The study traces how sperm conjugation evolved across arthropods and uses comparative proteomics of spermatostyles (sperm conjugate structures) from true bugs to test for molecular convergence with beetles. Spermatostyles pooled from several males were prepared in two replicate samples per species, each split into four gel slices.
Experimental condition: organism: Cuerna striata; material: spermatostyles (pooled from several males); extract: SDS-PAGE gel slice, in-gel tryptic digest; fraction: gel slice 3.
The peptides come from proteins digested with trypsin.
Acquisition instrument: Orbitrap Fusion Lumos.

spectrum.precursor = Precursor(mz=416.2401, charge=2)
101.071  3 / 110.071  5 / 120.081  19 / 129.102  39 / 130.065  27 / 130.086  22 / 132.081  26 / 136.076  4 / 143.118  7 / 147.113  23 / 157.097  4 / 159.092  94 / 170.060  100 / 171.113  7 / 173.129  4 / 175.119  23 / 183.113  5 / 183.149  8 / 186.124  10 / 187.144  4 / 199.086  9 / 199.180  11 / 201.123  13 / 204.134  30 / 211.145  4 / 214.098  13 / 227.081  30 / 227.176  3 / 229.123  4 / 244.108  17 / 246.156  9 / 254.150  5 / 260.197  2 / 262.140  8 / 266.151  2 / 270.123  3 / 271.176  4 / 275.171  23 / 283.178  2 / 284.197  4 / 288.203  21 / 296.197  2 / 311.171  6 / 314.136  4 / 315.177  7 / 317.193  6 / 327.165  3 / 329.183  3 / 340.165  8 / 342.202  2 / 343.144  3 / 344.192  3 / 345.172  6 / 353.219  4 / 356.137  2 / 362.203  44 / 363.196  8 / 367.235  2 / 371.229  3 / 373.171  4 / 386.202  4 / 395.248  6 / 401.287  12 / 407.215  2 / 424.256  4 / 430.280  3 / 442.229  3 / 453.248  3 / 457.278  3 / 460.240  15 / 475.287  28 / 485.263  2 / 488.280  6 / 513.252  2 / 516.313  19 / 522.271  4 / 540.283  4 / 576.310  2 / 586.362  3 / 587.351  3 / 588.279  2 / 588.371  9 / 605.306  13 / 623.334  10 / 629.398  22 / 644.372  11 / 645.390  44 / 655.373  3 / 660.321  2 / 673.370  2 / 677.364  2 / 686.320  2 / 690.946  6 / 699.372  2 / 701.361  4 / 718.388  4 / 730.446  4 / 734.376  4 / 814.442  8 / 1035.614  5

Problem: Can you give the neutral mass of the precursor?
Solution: The m/z less the proton mass (1.00728), all multiplied by 2, is 830.466 Da.

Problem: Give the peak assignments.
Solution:
- y1, 147.113
- y2, 204.134
- y3, 275.171
- y4, 362.203
- y5, 475.287
- y6, 588.371
- y7, 645.390
- b2, 244.108
- y1-18, 129.102
- y1-17, 130.086
- y2-18, 186.124
- y4-18, 344.192
- y5-18, 457.278
- GII internal, 284.197
- ISAG internal, 329.183
- GIIS internal, 371.229
- imm(W), 159.092

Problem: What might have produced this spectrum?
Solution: WGIISAGK
Reliability: 99%